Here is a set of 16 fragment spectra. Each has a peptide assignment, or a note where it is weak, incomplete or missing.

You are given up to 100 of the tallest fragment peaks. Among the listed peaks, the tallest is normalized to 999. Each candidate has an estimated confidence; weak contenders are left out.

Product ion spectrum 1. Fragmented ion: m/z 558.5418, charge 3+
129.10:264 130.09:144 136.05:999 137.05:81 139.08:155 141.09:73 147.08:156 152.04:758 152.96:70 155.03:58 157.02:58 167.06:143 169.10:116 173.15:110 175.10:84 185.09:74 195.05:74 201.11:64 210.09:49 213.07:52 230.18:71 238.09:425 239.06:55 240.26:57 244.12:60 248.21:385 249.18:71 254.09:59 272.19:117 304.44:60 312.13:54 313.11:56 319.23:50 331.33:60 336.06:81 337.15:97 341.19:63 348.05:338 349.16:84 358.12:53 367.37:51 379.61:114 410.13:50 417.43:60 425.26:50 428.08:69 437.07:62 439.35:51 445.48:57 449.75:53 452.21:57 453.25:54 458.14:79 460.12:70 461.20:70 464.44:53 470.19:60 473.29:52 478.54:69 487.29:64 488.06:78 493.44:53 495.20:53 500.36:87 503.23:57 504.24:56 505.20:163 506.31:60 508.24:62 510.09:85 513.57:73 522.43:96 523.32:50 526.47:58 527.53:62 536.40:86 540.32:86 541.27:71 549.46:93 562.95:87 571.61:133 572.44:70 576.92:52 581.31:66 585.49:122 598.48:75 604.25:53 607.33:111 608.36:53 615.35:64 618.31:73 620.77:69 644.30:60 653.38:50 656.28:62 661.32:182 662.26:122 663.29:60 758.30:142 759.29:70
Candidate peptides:
#1 S(ph)PAVS(ph)PSKTS(ph)EDTK, 40%
#2 S(ph)PAVS(ph)PSKT(ph)SEDTK, 25%
#3 S(ph)PAVS(ph)PS(ph)KTSEDTK, 15%
#4 S(ph)PAVSPS(ph)KTS(ph)EDTK, 10%
Peak annotations (first sequence):
147.08  y1 +K
248.21  y2 +T
336.06  b3 +S(ph)PA
129.10  y1-H2O
167.06  b2-H3PO4
238.09  b3-H3PO4
337.15  b4-H3PO4
607.33  b11-H3PO4 2+

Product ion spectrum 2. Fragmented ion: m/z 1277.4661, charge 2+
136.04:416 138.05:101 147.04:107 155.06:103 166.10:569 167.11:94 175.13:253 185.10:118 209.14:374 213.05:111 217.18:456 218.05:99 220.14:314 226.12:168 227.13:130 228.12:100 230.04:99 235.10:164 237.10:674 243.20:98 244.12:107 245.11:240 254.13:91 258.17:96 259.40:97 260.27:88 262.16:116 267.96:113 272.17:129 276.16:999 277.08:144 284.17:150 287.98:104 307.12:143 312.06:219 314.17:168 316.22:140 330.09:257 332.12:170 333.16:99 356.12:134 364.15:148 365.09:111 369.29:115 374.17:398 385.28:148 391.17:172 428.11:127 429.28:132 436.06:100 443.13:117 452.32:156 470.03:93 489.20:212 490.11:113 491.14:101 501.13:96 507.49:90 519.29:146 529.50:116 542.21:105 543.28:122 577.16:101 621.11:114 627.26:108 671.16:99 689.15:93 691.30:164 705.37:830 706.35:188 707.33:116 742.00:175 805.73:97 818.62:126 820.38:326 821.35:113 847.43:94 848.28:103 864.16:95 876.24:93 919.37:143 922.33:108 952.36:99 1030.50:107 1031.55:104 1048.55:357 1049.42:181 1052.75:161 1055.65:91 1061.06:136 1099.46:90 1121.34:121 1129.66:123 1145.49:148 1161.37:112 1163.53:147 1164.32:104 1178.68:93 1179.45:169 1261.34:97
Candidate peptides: no peptide assigned

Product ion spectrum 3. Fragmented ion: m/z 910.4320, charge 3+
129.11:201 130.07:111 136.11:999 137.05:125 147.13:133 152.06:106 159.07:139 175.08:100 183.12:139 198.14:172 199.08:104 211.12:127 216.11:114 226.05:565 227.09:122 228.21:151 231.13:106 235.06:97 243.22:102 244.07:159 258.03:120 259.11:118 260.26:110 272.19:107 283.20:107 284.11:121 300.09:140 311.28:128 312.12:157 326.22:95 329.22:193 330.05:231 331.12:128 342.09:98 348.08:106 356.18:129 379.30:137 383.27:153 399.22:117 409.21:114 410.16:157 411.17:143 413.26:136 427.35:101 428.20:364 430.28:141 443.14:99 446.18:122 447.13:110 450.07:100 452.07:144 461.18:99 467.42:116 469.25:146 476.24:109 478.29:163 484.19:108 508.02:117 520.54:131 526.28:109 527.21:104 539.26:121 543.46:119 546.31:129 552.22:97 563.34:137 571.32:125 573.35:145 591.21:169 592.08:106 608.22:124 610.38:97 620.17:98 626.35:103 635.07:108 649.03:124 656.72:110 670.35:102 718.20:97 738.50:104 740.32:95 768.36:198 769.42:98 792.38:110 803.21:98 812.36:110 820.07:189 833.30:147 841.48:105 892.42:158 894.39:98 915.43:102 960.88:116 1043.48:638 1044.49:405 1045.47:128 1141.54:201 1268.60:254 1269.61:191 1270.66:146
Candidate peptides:
#1 INTYVFVGNQLIPQPLDS(ph)EEDEK at M+1, 95%
Formula: C118H183N28O44P
Peak annotations:
147.13  y1 +K
1044.49  y8
1141.54  y9 +P
1269.61  y10 +Q
740.32  y12 2+ +IP
228.21  b2 +IN
329.22  b3 +T
738.50  b6 +YVF
1043.48  y9-H3PO4
1268.60  y11-H3PO4
311.28  b3-H2O
573.35  b5-H2O
136.11  Imm-Y
1045.47  y8 isotope
1270.66  y10 isotope

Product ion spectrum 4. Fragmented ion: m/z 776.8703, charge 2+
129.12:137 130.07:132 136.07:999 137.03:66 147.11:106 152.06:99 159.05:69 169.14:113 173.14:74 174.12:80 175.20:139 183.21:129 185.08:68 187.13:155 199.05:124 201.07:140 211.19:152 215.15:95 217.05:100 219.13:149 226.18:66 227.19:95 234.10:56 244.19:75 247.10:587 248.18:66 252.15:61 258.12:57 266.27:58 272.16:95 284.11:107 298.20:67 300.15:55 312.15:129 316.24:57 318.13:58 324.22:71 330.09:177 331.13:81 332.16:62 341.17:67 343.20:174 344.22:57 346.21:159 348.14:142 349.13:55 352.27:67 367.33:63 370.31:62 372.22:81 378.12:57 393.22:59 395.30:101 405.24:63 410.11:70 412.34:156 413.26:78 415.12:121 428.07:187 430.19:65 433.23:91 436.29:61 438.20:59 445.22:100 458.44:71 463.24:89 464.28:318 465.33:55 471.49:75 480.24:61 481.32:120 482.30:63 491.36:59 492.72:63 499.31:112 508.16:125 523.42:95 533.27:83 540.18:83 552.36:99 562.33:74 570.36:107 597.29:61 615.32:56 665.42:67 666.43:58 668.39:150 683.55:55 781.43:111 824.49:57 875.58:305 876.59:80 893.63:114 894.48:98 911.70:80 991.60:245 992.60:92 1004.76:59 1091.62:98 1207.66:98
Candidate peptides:
#1 MDVSEPLIASS(ph)PVK, 55%
#2 MDVSEPLIAS(ph)SPVK, 40%
Peak annotations (first sequence):
147.11  y1 +K
343.20  y3 +PV
597.29  y5 +SS(ph)
668.39  y6 +A
781.43  y7 +I
894.48  y8 +L
991.60  y9 +P
1207.66  y11 +SE
247.10  b2 +MD
346.21  b3 +V
433.23  b4 +S
562.33  b5 +E
129.12  y1-H2O
412.34  y4-H3PO4
499.31  y5-H3PO4
570.36  y6-H3PO4
683.55  y7-H3PO4
893.63  y9-H3PO4
415.12  b4-H2O
219.13  a2
318.13  a3
405.24  a4
992.60  y9 isotope

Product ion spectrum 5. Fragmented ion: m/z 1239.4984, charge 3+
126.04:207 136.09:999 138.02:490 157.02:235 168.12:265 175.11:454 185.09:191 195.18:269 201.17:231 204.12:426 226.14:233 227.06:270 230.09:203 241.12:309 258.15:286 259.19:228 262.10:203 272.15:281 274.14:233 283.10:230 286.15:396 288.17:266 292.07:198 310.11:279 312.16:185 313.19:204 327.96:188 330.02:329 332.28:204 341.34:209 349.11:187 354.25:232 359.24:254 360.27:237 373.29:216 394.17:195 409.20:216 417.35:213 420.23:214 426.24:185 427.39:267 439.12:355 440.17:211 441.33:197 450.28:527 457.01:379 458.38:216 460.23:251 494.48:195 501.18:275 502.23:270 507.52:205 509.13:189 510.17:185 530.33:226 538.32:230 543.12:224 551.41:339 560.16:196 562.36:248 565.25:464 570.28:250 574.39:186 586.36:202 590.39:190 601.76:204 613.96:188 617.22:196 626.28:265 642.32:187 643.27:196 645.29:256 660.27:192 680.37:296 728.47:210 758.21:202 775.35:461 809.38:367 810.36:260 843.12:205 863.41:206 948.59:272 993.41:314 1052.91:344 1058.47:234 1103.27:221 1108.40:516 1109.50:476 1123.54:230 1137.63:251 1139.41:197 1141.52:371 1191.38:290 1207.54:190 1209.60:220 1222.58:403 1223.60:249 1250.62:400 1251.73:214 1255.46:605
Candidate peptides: no confident match

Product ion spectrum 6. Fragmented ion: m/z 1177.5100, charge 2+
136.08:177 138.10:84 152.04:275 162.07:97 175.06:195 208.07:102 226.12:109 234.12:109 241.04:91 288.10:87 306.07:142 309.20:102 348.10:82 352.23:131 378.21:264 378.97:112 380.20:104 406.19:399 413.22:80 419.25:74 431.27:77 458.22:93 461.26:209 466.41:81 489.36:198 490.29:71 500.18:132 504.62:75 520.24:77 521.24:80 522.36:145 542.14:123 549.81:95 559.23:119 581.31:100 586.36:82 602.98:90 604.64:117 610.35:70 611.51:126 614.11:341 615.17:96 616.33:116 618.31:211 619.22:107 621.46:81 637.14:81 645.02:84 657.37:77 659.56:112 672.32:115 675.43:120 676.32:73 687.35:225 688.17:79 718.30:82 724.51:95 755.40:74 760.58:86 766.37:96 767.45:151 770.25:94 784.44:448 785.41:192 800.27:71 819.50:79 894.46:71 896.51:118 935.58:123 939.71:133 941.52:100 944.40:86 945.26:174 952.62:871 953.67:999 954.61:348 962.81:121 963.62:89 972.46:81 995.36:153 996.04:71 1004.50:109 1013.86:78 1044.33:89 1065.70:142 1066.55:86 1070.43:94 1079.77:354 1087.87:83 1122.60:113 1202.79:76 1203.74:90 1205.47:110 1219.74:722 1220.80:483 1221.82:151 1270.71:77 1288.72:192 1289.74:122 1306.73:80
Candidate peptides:
#1 APT(ph)PGGGHPDS(ph)PGLPAPAGQQQR at M+1, 98%
Formula: C93H147N31O37P2
Peak annotations:
175.06  y1 +R
431.27  y3 +QQ
616.33  y5 +GQ
687.35  y6 +A
784.44  y7 +P
952.62  y9 +PA
1065.70  y10 +L
1122.60  y11 +G
1219.74  y12 +P
610.35  y12 2+
618.31  b7
755.40  b8 +H
767.45  y7-NH3
935.58  y9-NH3
1202.79  y12-NH3
1288.72  y13-H3PO4
819.50  y16-H3PO4 2+
953.67  y20-H3PO4 2+
406.19  b5-H3PO4
520.24  b7-H3PO4
657.37  b8-H3PO4
419.25  a4
645.02  y13-H3PO4 2+ or b13 2+
619.22  b7 isotope
688.17  y6 isotope
785.41  y7 isotope
1066.55  y10 isotope
1220.80  y12 isotope
1289.74  y13-H3PO4 isotope

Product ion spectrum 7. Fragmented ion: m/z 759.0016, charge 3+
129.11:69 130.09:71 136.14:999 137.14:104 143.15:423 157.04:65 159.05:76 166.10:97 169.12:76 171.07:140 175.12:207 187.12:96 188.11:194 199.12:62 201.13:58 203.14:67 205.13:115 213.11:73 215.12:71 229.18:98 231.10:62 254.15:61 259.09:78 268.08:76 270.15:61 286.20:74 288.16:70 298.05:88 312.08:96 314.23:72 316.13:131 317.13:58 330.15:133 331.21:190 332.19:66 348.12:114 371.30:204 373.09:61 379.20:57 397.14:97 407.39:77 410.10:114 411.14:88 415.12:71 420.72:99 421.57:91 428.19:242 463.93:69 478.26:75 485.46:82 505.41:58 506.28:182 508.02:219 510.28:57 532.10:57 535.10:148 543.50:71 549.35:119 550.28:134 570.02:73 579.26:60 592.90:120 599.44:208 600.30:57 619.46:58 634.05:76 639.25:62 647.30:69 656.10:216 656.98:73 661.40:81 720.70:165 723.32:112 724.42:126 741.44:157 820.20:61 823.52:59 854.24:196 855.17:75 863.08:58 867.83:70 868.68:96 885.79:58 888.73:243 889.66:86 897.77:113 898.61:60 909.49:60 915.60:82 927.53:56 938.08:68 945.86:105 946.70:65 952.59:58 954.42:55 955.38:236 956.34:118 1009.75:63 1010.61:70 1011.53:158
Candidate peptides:
#1 AVDSS(ph)S(ph)EEIEVEVPVVDRR, 45%
#2 AVDS(ph)SS(ph)EEIEVEVPVVDRR, 30%
#3 AVDS(ph)S(ph)SEEIEVEVPVVDRR, 20%
Peak annotations (first sequence):
175.12  y1 +R
331.21  y2 +R
166.10  y2 2+
741.44  y6
371.30  y6 2+
420.72  y7 2+ +V
485.46  y8 2+ +E
535.10  y9 2+ +V
599.44  y10 2+ +E
656.10  y11 2+ +I
720.70  y12 2+ +E
868.68  y14 2+ +S(ph)E
171.07  b2 +AV
286.20  b3 +D
373.09  b4 +S
915.60  b16 2+
428.19  y3-H2O
723.32  y6-H2O
724.42  y6-NH3
268.08  b3-H2O
143.15  a2

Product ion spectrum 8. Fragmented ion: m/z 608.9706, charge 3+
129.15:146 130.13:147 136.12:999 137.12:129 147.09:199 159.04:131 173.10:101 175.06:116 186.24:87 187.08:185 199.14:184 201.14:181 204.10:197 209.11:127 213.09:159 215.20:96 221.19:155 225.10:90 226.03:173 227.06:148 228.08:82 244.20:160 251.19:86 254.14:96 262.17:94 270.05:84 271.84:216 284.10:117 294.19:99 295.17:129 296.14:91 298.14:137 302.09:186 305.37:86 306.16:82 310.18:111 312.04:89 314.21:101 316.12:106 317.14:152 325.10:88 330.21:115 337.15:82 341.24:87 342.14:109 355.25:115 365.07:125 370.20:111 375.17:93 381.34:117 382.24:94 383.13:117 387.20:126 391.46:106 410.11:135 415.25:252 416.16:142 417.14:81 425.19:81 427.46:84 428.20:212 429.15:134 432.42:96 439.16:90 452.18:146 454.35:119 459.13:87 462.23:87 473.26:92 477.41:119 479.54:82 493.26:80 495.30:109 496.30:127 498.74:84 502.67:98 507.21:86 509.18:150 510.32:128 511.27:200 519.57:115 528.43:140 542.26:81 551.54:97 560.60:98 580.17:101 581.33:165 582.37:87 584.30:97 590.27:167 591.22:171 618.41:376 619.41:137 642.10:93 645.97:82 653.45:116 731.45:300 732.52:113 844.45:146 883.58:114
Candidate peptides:
#1 LSSAS(ph)PQETIISDVLGK, 70%
#2 LSS(ph)ASPQETIISDVLGK, 20%
Peak annotations (first sequence):
147.09  y1 +K
204.10  y2 +G
317.14  y3 +L
618.41  y6 +SDV
731.45  y7 +I
844.45  y8 +I
473.26  y9 2+ +T
201.14  b2 +LS
129.15  y1-H2O
428.20  b5-H3PO4
173.10  a2
619.41  y6 isotope
732.52  y7 isotope

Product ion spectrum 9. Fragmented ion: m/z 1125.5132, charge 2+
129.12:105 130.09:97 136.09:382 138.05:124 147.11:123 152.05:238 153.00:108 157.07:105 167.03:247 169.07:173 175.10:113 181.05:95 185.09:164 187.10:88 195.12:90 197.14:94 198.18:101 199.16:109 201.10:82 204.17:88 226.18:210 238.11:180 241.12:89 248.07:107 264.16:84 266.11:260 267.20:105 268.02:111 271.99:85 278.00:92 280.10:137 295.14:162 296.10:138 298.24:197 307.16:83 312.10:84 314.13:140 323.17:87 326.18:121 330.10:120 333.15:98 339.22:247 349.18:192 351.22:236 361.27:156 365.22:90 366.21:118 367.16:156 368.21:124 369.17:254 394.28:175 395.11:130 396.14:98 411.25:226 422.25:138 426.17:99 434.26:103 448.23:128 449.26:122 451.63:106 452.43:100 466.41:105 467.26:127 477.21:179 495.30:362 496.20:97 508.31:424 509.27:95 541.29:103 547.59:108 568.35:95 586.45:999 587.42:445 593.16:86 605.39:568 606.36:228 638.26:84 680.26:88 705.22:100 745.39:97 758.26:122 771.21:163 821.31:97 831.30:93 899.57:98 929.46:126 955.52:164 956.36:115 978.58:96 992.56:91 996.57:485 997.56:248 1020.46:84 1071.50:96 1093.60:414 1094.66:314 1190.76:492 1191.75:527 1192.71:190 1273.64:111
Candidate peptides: unknown

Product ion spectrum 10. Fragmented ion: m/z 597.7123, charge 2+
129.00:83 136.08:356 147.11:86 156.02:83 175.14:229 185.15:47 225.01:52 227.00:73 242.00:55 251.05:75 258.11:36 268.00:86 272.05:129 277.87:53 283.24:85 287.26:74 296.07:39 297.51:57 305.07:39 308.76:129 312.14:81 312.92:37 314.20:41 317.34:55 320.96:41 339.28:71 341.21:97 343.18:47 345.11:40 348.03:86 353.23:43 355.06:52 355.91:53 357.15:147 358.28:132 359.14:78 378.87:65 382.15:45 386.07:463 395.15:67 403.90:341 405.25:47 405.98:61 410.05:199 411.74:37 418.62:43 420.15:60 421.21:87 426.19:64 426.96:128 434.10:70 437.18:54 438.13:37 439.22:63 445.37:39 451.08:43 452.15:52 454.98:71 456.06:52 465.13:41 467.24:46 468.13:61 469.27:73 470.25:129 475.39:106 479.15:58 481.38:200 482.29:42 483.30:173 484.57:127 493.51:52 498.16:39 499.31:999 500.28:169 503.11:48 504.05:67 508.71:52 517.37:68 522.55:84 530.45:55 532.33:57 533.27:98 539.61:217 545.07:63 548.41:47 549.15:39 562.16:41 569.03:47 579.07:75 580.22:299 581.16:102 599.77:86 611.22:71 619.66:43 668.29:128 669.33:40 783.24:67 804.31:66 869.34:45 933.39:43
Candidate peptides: no confident match

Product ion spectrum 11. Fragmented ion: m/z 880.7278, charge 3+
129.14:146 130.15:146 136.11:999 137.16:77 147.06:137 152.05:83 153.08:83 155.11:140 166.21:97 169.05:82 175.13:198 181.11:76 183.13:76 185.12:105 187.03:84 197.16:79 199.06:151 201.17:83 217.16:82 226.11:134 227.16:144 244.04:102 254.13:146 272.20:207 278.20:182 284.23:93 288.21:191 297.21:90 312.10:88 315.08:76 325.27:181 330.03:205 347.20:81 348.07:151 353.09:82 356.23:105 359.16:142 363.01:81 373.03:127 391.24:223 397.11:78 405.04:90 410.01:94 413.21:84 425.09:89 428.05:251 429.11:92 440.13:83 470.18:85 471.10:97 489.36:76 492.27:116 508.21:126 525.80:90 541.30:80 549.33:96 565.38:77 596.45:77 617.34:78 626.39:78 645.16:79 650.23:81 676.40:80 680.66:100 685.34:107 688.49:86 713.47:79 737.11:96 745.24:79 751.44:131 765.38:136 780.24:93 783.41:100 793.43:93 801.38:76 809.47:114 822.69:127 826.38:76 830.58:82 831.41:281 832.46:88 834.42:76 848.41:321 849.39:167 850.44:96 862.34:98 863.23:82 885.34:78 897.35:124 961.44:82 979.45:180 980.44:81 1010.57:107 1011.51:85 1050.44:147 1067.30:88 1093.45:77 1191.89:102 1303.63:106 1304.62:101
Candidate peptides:
#1 TPPPSYNSALT(ph)QPGVAMPTSGDSER, 50%
#2 TPPPSYNS(ph)ALTQPGVAMPTSGDSER, 20%
#3 TPPPS(ph)YNSALTQPGVAMPTSGDSER, 15%
Peak annotations (first sequence):
175.13  y1 +R
391.24  y3 +SE
650.23  y6 +SGD
751.44  y7 +T
979.45  y9 +MP
1050.44  y10 +A
525.80  y10 2+
1303.63  y13 +PGV
199.06  b2 +TP
197.16  b4 2+ +PP
489.36  y4-NH3
961.44  y9-H2O
181.11  b2-H2O
278.20  b3-H2O
826.38  b8-H2O
831.41  b16 2+ or y8-NH3
136.11  Imm-Y
980.44  y9 isotope
1304.62  y13 isotope

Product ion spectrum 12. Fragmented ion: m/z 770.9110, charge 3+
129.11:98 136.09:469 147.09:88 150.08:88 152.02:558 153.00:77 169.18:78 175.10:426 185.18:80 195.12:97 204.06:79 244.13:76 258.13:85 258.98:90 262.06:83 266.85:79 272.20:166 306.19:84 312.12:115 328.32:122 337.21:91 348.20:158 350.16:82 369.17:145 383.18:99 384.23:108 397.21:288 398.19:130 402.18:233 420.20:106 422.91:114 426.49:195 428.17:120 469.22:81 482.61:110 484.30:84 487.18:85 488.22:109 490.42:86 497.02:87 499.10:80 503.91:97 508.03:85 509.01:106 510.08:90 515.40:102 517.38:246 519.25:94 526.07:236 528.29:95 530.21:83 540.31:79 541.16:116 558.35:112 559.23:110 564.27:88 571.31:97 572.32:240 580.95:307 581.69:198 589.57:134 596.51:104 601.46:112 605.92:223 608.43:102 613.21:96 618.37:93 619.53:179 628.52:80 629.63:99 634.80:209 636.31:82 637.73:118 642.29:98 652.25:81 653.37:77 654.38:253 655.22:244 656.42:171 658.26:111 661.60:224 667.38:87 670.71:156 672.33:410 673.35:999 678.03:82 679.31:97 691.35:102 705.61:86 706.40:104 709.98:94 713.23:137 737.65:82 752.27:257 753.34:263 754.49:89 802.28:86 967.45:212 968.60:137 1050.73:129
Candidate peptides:
#1 DSGHEES(ph)DQT(ph)DS(ph)EHDVQR, 98%
Formula: C79H122N27O48P3
Peak annotations:
175.10  y1 +R
152.02  y2 2+ +Q
402.18  y3 +V
517.38  y4 +D
654.38  y5 +H
397.21  b4
526.07  b5 +E
469.22  b8 2+ +ES(ph)D
185.18  b2-H2O
672.33  b11-H2O 2+
484.30  b9-H3PO4 2+ or y8-H3PO4 2+

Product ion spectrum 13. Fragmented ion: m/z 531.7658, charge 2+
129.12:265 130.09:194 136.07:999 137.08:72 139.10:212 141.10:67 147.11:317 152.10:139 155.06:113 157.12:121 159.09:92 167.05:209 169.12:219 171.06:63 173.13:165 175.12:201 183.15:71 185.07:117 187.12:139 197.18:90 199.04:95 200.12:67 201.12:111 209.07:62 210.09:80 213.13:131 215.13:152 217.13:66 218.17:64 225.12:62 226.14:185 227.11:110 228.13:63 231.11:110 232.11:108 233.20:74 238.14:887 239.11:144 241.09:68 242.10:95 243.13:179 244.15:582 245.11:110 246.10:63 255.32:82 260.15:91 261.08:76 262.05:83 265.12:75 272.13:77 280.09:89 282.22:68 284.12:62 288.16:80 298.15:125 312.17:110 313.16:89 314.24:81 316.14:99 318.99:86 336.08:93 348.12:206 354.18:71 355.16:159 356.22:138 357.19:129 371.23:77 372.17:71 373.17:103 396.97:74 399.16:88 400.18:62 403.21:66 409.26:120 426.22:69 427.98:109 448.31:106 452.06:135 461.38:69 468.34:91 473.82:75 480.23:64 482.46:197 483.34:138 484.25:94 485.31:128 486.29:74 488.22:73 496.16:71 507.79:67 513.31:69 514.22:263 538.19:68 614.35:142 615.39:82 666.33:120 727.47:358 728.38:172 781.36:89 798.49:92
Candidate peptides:
#1 S(ph)PALEIQPK, 99%
Formula: C44H76N11O17P
Peak annotations:
147.11  y1 +K
244.15  y2 +P
485.31  y4 +IQ
614.35  y5 +E
727.47  y6 +L
798.49  y7 +A
265.12  b2 +S(ph)P
336.08  b3 +A
129.12  y1-H2O
226.14  y2-H2O
354.18  y3-H2O
167.05  b2-H3PO4
238.14  b3-H3PO4
480.23  b5-H3PO4
728.38  y6 isotope

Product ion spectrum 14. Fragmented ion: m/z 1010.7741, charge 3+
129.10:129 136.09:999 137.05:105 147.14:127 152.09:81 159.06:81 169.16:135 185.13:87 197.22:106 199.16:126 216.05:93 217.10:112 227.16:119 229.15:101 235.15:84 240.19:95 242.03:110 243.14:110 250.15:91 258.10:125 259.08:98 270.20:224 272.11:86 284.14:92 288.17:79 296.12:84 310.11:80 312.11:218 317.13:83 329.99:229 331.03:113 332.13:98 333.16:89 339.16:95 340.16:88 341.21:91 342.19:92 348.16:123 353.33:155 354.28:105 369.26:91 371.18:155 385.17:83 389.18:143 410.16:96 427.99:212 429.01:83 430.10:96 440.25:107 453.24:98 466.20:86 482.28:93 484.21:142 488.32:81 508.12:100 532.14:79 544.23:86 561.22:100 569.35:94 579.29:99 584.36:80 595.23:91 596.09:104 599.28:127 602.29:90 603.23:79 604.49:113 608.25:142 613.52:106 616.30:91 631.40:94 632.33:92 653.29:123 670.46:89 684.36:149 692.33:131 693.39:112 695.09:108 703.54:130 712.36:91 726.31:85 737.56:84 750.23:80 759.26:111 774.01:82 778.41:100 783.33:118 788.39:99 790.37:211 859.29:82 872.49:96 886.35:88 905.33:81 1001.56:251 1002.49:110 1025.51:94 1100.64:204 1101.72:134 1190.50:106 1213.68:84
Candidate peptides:
#1 RLS(ph)NGS(ph)IDS(ph)TDDTSQIVELQELLEK, 20%
#2 RLS(ph)NGS(ph)IDSTDDTS(ph)QIVELQELLEK, 15%
#3 RLS(ph)NGS(ph)IDSTDDT(ph)SQIVELQELLEK, 15%
#4 RLS(ph)NGSIDS(ph)TDDTS(ph)QIVELQELLEK, 10%
Peak annotations (first sequence):
147.14  y1 +K
389.18  y3 +LE
631.40  y5 +EL
872.49  y7 +LQ
1001.56  y8 +E
1100.64  y9 +V
1213.68  y10 +I
270.20  b2 +RL
136.09  b2 2+
608.25  b5 +S(ph)NG
258.10  y2-H2O
227.16  b4-H3PO4 2+
790.37  b7-H3PO4
129.10  a1 or y1-H2O
339.16  b6-H3PO4 2+ or b3-H3PO4
453.24  b4-H3PO4 or b8-H3PO4 2+
1002.49  y8 isotope
1101.72  y9 isotope

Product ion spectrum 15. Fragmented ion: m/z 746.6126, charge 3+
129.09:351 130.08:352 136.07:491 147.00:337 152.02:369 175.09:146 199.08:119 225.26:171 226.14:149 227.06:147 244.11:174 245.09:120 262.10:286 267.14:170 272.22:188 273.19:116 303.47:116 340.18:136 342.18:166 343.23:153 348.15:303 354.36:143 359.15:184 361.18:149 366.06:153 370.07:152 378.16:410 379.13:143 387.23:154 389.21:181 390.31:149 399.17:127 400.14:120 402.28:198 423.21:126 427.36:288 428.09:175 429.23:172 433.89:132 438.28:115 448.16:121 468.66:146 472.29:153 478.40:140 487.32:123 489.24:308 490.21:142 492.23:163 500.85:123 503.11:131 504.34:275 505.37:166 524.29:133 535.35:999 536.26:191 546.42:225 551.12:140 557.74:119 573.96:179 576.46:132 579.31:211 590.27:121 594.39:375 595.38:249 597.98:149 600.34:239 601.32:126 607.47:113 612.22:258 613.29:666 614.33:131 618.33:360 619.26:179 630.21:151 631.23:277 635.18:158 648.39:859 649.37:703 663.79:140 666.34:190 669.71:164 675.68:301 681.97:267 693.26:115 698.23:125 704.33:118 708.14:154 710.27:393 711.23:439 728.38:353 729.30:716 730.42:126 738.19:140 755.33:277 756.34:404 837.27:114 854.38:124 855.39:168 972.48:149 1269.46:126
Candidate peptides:
#1 QRGS(ph)ETDTDSEVHES(ph)ASDK, 25%
#2 QRGSETDTDS(ph)EVHES(ph)ASDK, 15%
#3 QRGSET(ph)DTDSEVHES(ph)ASDK, 15%
#4 QRGS(ph)ETDTDSEVHESAS(ph)DK, 15%
Peak annotations (first sequence):
147.00  y1 +K
262.10  y2 +D
342.18  b3 +QRG
478.40  b8 2+
579.31  b10 2+ +DS
129.09  y1-H2O
244.11  y2-H2O
489.24  y5-H3PO4
618.33  y6-H3PO4
755.33  y7-H3PO4
267.14  b2-H2O
756.34  b7-H3PO4
837.27  b7-NH3
492.23  b4-NH3 or y9-H3PO4 2+
693.26  b12 2+ or y12 2+
854.38  b7 or y8-H3PO4
619.26  y6-H3PO4 isotope

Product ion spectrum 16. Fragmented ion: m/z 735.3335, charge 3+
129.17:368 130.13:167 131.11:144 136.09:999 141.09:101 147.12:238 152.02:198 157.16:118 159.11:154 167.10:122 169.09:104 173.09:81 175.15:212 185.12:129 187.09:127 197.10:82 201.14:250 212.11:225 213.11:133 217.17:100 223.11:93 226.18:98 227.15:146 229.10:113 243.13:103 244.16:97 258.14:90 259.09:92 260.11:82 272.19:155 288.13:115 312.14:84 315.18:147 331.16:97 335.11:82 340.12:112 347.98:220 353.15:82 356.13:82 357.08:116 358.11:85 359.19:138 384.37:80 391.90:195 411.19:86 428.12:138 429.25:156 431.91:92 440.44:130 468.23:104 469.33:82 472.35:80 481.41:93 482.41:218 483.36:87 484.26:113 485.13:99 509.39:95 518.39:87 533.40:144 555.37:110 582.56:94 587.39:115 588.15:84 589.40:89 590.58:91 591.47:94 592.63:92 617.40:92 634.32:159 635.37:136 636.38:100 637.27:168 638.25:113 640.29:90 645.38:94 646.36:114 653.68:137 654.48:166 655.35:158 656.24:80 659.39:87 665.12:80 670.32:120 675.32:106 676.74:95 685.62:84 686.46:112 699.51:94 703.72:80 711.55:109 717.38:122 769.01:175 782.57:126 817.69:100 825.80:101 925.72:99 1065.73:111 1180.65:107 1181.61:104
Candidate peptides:
#1 ASAELDIKDVS(ph)DERLS(ph)PAK, 99%
Formula: C86H148N24O39P2
Peak annotations:
147.12  y1 +K
315.18  y3 +PA
159.11  b2 +AS
359.19  b4 +AE
129.17  y1-H2O
201.14  y2-NH3
384.37  y4-H3PO4
782.57  y7-H3PO4
141.09  b2-H2O
212.11  b3-H2O
472.35  b5 or b9 2+

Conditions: Biological source: Mus musculus. Recorded on Orbitrap Fusion Lumos. The fragment scans are low resolution (about ±0.5 m/z).